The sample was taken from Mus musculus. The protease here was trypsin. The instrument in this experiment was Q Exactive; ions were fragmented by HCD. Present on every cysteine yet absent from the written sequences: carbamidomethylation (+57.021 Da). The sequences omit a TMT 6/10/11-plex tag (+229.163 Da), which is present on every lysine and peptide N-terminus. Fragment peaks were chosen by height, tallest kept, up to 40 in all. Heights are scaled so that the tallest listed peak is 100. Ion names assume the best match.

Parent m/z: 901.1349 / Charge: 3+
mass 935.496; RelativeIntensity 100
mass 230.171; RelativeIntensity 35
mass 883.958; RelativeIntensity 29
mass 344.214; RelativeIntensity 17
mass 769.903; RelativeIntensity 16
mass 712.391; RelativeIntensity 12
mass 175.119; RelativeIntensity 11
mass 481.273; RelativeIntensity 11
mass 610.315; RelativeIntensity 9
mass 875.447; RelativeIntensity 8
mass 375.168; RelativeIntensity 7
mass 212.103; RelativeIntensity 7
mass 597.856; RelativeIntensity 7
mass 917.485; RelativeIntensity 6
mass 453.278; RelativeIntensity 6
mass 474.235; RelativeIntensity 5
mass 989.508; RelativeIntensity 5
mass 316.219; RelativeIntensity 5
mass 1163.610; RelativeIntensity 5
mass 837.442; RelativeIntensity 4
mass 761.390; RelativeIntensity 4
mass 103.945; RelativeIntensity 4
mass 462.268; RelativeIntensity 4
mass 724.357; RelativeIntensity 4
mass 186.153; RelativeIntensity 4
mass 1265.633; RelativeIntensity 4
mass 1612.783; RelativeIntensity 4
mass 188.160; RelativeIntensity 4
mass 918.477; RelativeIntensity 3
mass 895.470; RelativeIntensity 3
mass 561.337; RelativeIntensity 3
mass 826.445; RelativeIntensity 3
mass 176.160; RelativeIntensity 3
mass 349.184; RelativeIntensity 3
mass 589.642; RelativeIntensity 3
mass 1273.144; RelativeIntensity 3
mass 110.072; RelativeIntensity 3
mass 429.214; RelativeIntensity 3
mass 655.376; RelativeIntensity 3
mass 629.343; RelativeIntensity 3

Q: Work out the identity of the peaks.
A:
175.119  y1 +R
349.184  y3 +SS
462.268  y4 +L
561.337  y5 +V
935.496  y8 +PNY
1163.610  y10 +LD
344.214  b1 +N
481.273  b2 +H
610.315  b3 +E
724.357  b4 +N
837.442  b5 +L
597.856  b6 2+ +K
712.391  b9 2+ +GGD
769.903  b10 2+ +D
826.445  b11 2+ +L
883.958  b12 2+ +D
989.508  b14 2+ +PN
917.485  y8-H2O
918.477  y8-NH3
761.390  b10-NH3 2+
875.447  b12-NH3 2+
316.219  a1
453.278  a2
895.470  precursor-NH3 3+
212.103  int(PN)
375.168  int(PNY)
474.235  int(PNYV)
110.072  immonium H
230.171  intact tag

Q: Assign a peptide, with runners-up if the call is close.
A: NHENLKGGDDLDPNYVLSSR
Confidence: high, 99%

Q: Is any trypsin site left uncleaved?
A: 1; cleavage was missed after K6.

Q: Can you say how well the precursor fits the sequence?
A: The error is -1.6 ppm, given a calculated m/z of 901.1364.

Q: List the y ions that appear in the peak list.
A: y1, y3, y4, y5, y8 and y10.